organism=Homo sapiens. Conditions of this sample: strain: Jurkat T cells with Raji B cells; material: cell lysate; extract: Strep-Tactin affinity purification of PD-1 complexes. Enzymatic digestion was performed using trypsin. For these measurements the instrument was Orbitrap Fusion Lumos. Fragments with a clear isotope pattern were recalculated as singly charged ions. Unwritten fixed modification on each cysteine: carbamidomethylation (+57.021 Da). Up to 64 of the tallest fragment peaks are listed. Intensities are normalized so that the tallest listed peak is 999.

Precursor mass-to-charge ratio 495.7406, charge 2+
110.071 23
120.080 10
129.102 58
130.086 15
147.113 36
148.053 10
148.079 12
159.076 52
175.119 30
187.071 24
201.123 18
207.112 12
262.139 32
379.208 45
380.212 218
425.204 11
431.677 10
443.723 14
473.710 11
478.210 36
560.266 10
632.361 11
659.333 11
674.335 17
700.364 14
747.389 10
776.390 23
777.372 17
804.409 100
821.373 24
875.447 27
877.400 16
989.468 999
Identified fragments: 147.113 = y1, 632.361 = y5, 747.389 = y6, 804.409 = y7, 875.447 = y8, 187.071 = b2, 129.102 = y1-18, 130.086 = y1-17, 159.076 = a2
Sequences that fit: {"DAGDEDLKK": "90%"}
Modifications: none; Monoisotopic mass: 989.4666 Da; Cleavages seen: 5 of 8; Neutral mass: 989.467 Da